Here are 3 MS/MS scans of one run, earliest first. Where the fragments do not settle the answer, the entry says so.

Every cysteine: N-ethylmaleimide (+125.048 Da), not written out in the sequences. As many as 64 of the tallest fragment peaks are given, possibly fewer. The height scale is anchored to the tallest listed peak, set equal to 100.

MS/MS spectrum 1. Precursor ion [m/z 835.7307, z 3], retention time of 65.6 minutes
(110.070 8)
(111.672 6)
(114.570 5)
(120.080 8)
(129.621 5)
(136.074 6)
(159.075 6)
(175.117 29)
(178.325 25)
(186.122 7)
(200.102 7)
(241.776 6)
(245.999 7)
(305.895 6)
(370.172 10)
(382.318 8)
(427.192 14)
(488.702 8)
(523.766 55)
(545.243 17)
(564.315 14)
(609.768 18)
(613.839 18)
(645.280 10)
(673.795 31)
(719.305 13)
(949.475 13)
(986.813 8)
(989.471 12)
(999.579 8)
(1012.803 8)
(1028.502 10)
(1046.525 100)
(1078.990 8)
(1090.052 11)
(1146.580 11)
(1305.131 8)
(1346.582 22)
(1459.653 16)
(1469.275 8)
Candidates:
- S[Dehydrated]VEM[Oxidation]HHEQLEAGLPGDNVGFNVK - 15%
- SVE[Dehydrated]M[Oxidation]HHEQLEAGLPGDNVGFNVK - 15%
Positional isomers that this scan does not fully resolve.
Marked peaks for the first candidate: 110.070 [H immonium] | 120.080 [F immonium] | 488.702 [b8++] | 523.766 [y10++] | 545.243 [b9++] | 564.315 [y5] | 609.768 [b10++] | 645.280 [b11++] | 673.795 [b12++] | 719.305 [b6] | 949.475 [y9] | 1028.502 [y10-H2O] | 1046.525 [y10] | 1346.582 [b12] | 1459.653 [b13]

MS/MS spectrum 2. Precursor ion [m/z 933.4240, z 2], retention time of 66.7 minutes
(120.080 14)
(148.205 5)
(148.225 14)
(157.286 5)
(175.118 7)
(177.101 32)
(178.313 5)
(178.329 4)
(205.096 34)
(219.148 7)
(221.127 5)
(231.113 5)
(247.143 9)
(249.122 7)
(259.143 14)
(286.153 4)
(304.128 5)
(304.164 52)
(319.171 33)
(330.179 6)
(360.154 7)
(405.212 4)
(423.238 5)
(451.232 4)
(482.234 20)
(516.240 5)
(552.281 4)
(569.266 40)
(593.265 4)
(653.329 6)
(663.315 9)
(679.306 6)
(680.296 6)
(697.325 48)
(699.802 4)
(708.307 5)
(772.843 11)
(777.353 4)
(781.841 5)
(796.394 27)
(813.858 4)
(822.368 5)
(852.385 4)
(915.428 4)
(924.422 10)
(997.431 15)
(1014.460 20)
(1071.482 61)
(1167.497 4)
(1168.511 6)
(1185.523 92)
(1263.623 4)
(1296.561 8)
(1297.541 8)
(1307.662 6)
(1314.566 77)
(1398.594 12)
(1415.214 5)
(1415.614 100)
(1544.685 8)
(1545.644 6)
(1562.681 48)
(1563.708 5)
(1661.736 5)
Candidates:
- GFVFTENGW[Dioxidation]VQSYGSR - 90%
Formula: C84H116N22O27
Matched intensity: 88%
Marked peaks: 120.080 [F immonium] | 175.118 [y1] | 177.101 [a2] | 205.096 [b2] | 219.148 [internal FV-CO] | 221.127 [internal FT-CO] | 231.113 [internal FT-H2O] | 247.143 [internal FV] | 249.122 [internal FT] | 286.153 [b3-H2O] | 304.164 [b3] | 319.171 [y3] | 423.238 [a4] | 451.232 [b4] | 482.234 [y4] | 552.281 [b5] | 569.266 [y5] | 593.265 [y10++] | 663.315 [b6-H2O] | 679.306 [y6-H2O] | 680.296 [y6-NH3] | 697.325 [y6] | 699.802 [y12-NH3++] | 708.307 [y12++] | 772.843 [y13-H2O++] | 777.353 [b7-H2O] | 781.841 [y13++] | 796.394 [y7] | 822.368 [y14-H2O++] | 852.385 [b8] | 924.422 [parent-H2O++] | 997.431 [y8-NH3] | 1014.460 [y8] | 1071.482 [y9] | 1185.523 [y10] | 1296.561 [y11-H2O] | 1297.541 [y11-NH3] | 1314.566 [y11] | 1398.594 [y12-NH3] | 1415.614 [y12] | 1545.644 [y13-NH3] | 1562.681 [y13] | 1661.736 [y14]

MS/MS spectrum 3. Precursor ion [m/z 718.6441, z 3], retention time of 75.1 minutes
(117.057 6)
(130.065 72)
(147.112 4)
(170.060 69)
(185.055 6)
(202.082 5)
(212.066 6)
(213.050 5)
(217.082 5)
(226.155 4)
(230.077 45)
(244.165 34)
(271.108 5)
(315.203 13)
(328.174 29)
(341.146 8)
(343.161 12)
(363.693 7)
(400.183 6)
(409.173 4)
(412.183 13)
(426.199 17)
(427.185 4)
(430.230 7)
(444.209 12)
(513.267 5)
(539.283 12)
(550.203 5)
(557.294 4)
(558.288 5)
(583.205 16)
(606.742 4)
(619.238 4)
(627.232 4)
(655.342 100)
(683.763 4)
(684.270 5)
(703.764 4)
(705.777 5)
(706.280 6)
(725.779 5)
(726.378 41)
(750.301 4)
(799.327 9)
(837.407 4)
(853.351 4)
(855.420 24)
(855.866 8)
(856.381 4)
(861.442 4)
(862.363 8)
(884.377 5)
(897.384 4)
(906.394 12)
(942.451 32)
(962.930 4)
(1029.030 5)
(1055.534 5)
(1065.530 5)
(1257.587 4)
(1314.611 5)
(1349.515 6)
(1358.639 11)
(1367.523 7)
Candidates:
- DNLTLWTSDLSEAPQDAPK with an iron(III) ion in place of three protons (+52.911 Da); the site is not settled - 90%
Taxon: Rhodotorula toruloides
Marked peaks: 147.112 [y1] | 202.082 [a2] | 212.066 [b2-H2O] | 213.050 [b2-NH3] | 217.082 [internal SE] | 226.155 [y2-H2O] | 230.077 [b2] | 244.165 [y2] | 315.203 [y3] | 328.174 [y6++] | 341.146 [internal PQD] | 343.161 [b3] | 363.693 [y7++] | 412.183 [internal APQD] | 426.199 [b4-H2O] | 427.185 [b4-NH3] | 430.230 [y4] | 444.209 [b4] | 539.283 [b5-H2O] | 557.294 [b5] | 558.288 [y5] | 655.342 [y6] | 706.280 [y13++] | 726.378 [y7] | 799.327 [y14++] | 837.407 [y8-H2O] | 855.420 [y8] | 855.866 [y15++] | 897.384 [y16-H2O++] | 906.394 [y16++] | 942.451 [y9] | 962.930 [y17++] | 1055.534 [y10]

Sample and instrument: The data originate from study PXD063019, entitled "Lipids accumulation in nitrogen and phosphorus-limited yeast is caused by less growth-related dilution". The study covers Yarrowia lipolytica and Rhodotorula toruloides. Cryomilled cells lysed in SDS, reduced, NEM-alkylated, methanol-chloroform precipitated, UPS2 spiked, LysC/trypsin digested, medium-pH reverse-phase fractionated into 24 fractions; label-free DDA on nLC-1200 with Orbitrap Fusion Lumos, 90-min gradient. Sample conditions: strain: IFO0880; material: cells; method: label-free data-dependent acquisition, Orbitrap Fusion Lumos. Peptides were produced with trypsin as the protease. Fragmentation = HCD.